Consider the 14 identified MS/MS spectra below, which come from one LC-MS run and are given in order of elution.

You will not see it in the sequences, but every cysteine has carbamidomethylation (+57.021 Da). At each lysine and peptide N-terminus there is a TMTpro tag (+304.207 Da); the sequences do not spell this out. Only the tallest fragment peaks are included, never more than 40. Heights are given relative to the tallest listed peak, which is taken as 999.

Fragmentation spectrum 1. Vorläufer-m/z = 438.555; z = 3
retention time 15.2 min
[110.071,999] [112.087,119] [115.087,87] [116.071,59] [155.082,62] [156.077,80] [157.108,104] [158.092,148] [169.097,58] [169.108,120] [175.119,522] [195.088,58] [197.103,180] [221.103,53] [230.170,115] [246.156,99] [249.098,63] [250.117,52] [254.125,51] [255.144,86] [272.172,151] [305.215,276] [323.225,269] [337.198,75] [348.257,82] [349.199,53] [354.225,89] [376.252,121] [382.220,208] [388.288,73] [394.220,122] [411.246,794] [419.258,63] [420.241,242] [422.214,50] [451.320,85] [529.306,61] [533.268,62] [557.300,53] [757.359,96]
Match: DHGGGGGPEAR [0.90]
Marked peaks:
| m/z | ion |
|---|---|
| 175.119 | y1 |
| 246.156 | y2 |
| 757.359 | y9 |
| 420.241 | b1 |
| 557.300 | b2 |
| 157.108 | y1-H2O |
| 158.092 | y1-NH3 |
| 529.306 | a2 |
| 110.071 | immonium H |
| 112.087 | immonium R-NH3 |
| 305.215 | tag ion |

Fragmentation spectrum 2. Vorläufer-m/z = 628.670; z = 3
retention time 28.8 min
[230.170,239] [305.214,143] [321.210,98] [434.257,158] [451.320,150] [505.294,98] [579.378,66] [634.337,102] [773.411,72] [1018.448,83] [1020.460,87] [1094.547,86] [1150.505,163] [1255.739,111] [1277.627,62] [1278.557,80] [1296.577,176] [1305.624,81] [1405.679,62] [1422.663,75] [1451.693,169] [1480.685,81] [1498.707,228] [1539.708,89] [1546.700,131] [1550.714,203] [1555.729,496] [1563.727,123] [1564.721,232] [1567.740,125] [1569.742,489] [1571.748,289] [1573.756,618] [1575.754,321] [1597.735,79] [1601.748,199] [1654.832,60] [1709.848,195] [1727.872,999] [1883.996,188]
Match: EAERQEEEQK [0.90]
Marked peaks:
| m/z | ion |
|---|---|
| 451.320 | y1 |
| 579.378 | y2 |
| 434.257 | b1 |
| 505.294 | b2 |
| 634.337 | b3 |
| 1305.624 | b8 |
| 773.411 | b4-NH3 |
| 1277.627 | a8 |
| 1883.996 | precursor |
| 305.214 | tag ion |

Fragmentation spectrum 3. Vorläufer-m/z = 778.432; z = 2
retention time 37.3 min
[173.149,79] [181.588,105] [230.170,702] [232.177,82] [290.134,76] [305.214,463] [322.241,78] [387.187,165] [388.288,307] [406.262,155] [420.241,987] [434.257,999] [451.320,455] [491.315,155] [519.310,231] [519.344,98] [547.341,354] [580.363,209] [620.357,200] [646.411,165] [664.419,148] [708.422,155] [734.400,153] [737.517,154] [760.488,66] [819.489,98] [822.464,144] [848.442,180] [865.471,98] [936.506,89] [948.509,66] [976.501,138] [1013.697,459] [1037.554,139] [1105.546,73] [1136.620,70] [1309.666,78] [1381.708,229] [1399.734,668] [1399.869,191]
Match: DVTNNQEK [0.99]
Marked peaks:
| m/z | ion |
|---|---|
| 451.320 | y1 |
| 580.363 | y2 |
| 708.422 | y3 |
| 822.464 | y4 |
| 936.506 | y5 |
| 1037.554 | y6 |
| 1136.620 | y7 |
| 420.241 | b1 |
| 519.310 | b2 |
| 620.357 | b3 |
| 734.400 | b4 |
| 848.442 | b5 |
| 976.501 | b6 |
| 1105.546 | b7 |
| 491.315 | a2 |
| 948.509 | a6 |
| 305.214 | tag ion |

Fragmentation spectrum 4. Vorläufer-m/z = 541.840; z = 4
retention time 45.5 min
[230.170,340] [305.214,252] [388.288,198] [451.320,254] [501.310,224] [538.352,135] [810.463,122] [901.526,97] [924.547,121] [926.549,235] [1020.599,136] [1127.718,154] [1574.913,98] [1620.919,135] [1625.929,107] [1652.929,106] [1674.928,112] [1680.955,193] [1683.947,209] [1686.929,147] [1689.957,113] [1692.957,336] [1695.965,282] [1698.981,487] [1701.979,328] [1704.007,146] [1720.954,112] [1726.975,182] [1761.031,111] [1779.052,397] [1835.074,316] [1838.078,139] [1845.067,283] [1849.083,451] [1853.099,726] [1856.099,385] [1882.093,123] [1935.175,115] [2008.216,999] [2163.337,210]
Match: GRPPKPLGGGTSK [0.90]
Marked peaks:
| m/z | ion |
|---|---|
| 451.320 | y1 |
| 538.352 | y2 |
| 810.463 | y6 |
| 1020.599 | y8 |
| 501.310 | b2-NH3 |
| 1127.718 | b5-NH3 |
| 305.214 | tag ion |

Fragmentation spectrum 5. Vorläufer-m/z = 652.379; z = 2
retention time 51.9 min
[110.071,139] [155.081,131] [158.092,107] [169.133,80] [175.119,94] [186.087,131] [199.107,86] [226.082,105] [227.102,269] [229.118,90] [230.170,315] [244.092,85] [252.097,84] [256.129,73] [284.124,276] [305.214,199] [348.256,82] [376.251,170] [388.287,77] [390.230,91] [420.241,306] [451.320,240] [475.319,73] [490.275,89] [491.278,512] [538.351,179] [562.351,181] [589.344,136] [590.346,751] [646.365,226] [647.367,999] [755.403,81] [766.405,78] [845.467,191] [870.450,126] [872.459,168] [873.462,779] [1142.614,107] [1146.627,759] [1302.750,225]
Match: AFAGDSK [0.90]
Marked peaks:
| m/z | ion |
|---|---|
| 451.320 | y1 |
| 538.351 | y2 |
| 376.251 | b1 |
| 766.405 | b5 |
| 348.256 | a1 |
| 305.214 | tag ion |

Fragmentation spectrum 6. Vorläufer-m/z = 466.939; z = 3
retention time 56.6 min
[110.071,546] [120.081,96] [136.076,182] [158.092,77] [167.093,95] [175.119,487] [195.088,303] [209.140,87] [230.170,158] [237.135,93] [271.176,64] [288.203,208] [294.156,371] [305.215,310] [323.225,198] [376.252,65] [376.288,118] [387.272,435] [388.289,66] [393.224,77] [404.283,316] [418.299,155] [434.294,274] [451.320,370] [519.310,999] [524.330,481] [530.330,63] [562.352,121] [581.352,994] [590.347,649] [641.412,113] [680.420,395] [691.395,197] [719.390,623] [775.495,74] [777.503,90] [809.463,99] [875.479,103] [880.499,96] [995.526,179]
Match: VDAEVGHVIR [0.99]
Marked peaks:
| m/z | ion |
|---|---|
| 175.119 | y1 |
| 288.203 | y2 |
| 387.272 | y3 |
| 524.330 | y4 |
| 581.352 | y5 |
| 680.420 | y6 |
| 809.463 | y7 |
| 880.499 | y8 |
| 995.526 | y9 |
| 404.283 | b1 |
| 519.310 | b2 |
| 590.347 | b3 |
| 719.390 | b4 |
| 875.479 | b6 |
| 158.092 | y1-NH3 |
| 271.176 | y2-NH3 |
| 376.288 | a1 |
| 562.352 | a3 |
| 691.395 | a4 |
| 167.093 | internal GH-CO |
| 195.088 | internal GH |
| 209.140 | internal HV-CO |
| 237.135 | internal HV |
| 294.156 | internal VGH |
| 393.224 | internal VGHV |
| 110.071 | immonium H |
| 305.215 | tag ion |

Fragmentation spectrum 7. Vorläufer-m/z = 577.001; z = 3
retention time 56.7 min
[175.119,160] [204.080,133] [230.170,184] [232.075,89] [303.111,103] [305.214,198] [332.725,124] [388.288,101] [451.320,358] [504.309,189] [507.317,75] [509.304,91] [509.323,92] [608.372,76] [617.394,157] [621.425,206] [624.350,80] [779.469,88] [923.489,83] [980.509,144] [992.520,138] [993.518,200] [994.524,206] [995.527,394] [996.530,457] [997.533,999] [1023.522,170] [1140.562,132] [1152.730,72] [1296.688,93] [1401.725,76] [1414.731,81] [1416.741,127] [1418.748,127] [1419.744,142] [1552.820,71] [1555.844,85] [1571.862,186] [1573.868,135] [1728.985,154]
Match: GFVQVDDGRK [0.90]
Marked peaks:
| m/z | ion |
|---|---|
| 451.320 | y1 |
| 332.725 | y3²⁺ |
| 779.469 | y4 |
| 509.304 | b2 |
| 608.372 | b3 |
| 1728.985 | precursor |
| 305.214 | tag ion |

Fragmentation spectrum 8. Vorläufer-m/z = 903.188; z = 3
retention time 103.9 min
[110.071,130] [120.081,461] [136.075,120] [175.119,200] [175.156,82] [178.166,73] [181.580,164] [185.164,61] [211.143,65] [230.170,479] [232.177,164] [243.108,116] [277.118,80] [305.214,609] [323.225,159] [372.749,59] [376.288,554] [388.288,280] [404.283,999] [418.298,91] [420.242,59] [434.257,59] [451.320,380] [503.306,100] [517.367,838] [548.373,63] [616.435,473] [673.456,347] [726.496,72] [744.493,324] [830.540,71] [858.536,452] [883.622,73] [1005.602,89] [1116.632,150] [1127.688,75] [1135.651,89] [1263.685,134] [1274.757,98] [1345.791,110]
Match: VLVGANFEEVAFDEKK [0.99]
Marked peaks:
| m/z | ion |
|---|---|
| 451.320 | y1 |
| 883.622 | y2 |
| 1127.688 | y4 |
| 1274.757 | y5 |
| 1345.791 | y6 |
| 404.283 | b1 |
| 517.367 | b2 |
| 616.435 | b3 |
| 673.456 | b4 |
| 744.493 | b5 |
| 858.536 | b6 |
| 1005.602 | b7 |
| 1263.685 | b9 |
| 1116.632 | b8-H2O |
| 376.288 | a1 |
| 830.540 | a6 |
| 243.108 | internal GAN |
| 277.118 | internal FE |
| 120.081 | immonium F |
| 305.214 | tag ion |

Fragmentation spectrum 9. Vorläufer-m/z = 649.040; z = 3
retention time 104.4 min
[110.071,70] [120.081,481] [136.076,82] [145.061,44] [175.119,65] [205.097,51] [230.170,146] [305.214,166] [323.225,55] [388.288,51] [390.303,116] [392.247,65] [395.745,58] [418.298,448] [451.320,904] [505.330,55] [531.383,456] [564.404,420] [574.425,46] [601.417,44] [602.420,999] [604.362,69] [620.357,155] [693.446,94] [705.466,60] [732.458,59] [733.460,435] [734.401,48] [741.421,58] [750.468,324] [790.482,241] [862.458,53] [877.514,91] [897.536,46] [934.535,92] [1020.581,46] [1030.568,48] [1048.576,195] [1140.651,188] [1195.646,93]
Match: LLAMGSGNFGEIK [0.99]
Marked peaks:
| m/z | ion |
|---|---|
| 451.320 | y1 |
| 564.404 | y2 |
| 693.446 | y3 |
| 750.468 | y4 |
| 897.536 | y5 |
| 418.298 | b1 |
| 531.383 | b2 |
| 602.420 | b3 |
| 733.460 | b4 |
| 790.482 | b5 |
| 877.514 | b6 |
| 934.535 | b7 |
| 1048.576 | b8 |
| 1195.646 | b9 |
| 732.458 | y4-H2O |
| 1030.568 | b8-H2O |
| 390.303 | a1 |
| 574.425 | a3 |
| 705.466 | a4 |
| 1020.581 | a8 |
| 145.061 | internal GS |
| 205.097 | internal FG |
| 120.081 | immonium F |
| 305.214 | tag ion |

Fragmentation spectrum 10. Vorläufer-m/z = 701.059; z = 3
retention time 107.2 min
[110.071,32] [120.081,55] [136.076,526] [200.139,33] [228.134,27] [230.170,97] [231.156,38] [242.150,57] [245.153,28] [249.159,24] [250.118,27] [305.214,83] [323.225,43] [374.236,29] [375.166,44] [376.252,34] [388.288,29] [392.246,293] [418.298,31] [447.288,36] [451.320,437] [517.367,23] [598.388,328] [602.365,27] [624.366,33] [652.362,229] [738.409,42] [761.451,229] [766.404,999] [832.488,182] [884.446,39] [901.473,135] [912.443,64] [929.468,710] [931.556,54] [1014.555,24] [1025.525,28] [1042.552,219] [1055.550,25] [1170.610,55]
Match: SPYNYLQVAYFK [0.99]
Marked peaks:
| m/z | ion |
|---|---|
| 451.320 | y1 |
| 598.388 | y2 |
| 761.451 | y3 |
| 832.488 | y4 |
| 931.556 | y5 |
| 392.246 | b1 |
| 652.362 | b3 |
| 766.404 | b4 |
| 929.468 | b5 |
| 1042.552 | b6 |
| 1170.610 | b7 |
| 912.443 | b5-NH3 |
| 1025.525 | b6-NH3 |
| 624.366 | a3 |
| 738.409 | a4 |
| 901.473 | a5 |
| 1014.555 | a6 |
| 200.139 | internal QV-CO |
| 228.134 | internal QV |
| 242.150 | internal LQ |
| 375.166 | internal PYN |
| 120.081 | immonium F |
| 136.076 | immonium Y |
| 305.214 | tag ion |

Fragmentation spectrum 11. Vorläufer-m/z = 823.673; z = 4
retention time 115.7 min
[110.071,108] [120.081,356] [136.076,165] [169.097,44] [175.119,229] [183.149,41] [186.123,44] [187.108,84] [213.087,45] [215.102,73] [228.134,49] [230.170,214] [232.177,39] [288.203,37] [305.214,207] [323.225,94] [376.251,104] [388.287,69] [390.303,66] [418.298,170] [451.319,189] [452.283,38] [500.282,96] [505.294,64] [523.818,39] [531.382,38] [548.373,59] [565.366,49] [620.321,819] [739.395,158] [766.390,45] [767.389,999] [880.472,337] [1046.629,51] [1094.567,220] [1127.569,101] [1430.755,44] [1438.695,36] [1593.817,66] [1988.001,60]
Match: AEDFIVDVINVDYGM(ox)EDKNPIDR [0.90]
Marked peaks:
| m/z | ion |
|---|---|
| 175.119 | y1 |
| 500.282 | y4 |
| 1046.629 | y6 |
| 523.818 | y6²⁺ |
| 376.251 | b1 |
| 505.294 | b2 |
| 620.321 | b3 |
| 767.389 | b4 |
| 880.472 | b5 |
| 1094.567 | b7 |
| 1430.755 | y10-CH4SO |
| 1593.817 | y11-CH4SO |
| 739.395 | a4 |
| 187.108 | internal VD-CO |
| 215.102 | internal VD |
| 228.134 | internal IN |
| 120.081 | immonium F |
| 136.076 | immonium Y |
| 305.214 | tag ion |

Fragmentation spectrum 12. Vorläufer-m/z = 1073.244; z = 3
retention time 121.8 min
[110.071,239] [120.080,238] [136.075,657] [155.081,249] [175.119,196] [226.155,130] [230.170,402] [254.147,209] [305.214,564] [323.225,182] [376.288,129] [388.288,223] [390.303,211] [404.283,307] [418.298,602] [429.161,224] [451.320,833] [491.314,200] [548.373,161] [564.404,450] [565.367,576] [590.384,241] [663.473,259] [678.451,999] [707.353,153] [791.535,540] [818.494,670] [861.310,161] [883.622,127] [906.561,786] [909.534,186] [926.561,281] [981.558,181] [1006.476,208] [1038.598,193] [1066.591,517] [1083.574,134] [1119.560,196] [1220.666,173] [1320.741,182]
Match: IFLIDCPGVVYPSEDSETDIVLK [0.90]
Marked peaks:
| m/z | ion |
|---|---|
| 451.320 | y1 |
| 564.404 | y2 |
| 663.473 | y3 |
| 418.298 | b1 |
| 565.367 | b2 |
| 678.451 | b3 |
| 791.535 | b4 |
| 906.561 | b5 |
| 1066.591 | b6 |
| 1220.666 | b8 |
| 390.303 | a1 |
| 1038.598 | a6 |
| 155.081 | internal PG |
| 429.161 | internal PSED |
| 120.080 | immonium F |
| 136.075 | immonium Y |
| 305.214 | tag ion |

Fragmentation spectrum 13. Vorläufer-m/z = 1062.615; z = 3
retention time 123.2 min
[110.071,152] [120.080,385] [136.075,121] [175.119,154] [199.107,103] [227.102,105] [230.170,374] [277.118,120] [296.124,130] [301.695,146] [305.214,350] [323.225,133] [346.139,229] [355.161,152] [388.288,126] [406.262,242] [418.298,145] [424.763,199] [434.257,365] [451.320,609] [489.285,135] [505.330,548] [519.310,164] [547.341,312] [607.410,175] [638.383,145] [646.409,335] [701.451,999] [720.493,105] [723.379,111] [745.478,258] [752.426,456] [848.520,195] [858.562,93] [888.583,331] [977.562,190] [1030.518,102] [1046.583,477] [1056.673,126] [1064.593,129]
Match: TVPVFESVEASVLLPEQPAPALGVK [0.90]
Marked peaks:
| m/z | ion |
|---|---|
| 451.320 | y1 |
| 607.410 | y3 |
| 720.493 | y4 |
| 888.583 | y6 |
| 1056.673 | y8 |
| 406.262 | b1 |
| 505.330 | b2 |
| 701.451 | b4 |
| 848.520 | b5 |
| 977.562 | b6 |
| 1064.593 | b7 |
| 1046.583 | b7-H2O |
| 199.107 | internal PE-CO |
| 227.102 | internal PE |
| 277.118 | internal FE |
| 355.161 | internal PEQ |
| 120.080 | immonium F |
| 305.214 | tag ion |

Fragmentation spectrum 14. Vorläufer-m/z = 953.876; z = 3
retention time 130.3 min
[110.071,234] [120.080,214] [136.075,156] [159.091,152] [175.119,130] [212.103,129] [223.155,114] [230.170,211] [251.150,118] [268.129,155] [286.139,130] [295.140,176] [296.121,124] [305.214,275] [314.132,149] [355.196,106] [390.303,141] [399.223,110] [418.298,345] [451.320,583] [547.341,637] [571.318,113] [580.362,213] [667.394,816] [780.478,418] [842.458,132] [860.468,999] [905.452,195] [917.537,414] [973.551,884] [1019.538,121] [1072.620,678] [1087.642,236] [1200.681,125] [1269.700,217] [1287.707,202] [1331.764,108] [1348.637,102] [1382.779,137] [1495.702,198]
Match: IEPSEIVQSLQMLGLHISEK [0.99]
Marked peaks:
| m/z | ion |
|---|---|
| 451.320 | y1 |
| 580.362 | y2 |
| 667.394 | y3 |
| 780.478 | y4 |
| 917.537 | y5 |
| 1087.642 | y7 |
| 1331.764 | y9 |
| 418.298 | b1 |
| 547.341 | b2 |
| 860.468 | b5 |
| 973.551 | b6 |
| 1072.620 | b7 |
| 1200.681 | b8 |
| 1287.707 | b9 |
| 842.458 | b5-H2O |
| 1269.700 | b9-H2O |
| 1382.779 | b10-H2O |
| 390.303 | a1 |
| 223.155 | internal LH-CO |
| 251.150 | internal LH |
| 296.121 | internal EPS-H2O |
| 314.132 | internal EPS |
| 110.071 | immonium H |
| 305.214 | tag ion |

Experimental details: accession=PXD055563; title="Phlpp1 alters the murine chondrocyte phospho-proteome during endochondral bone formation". The sample was taken from Mus musculus. Enzymatic digestion was performed using trypsin. Instrument = Orbitrap Fusion Lumos.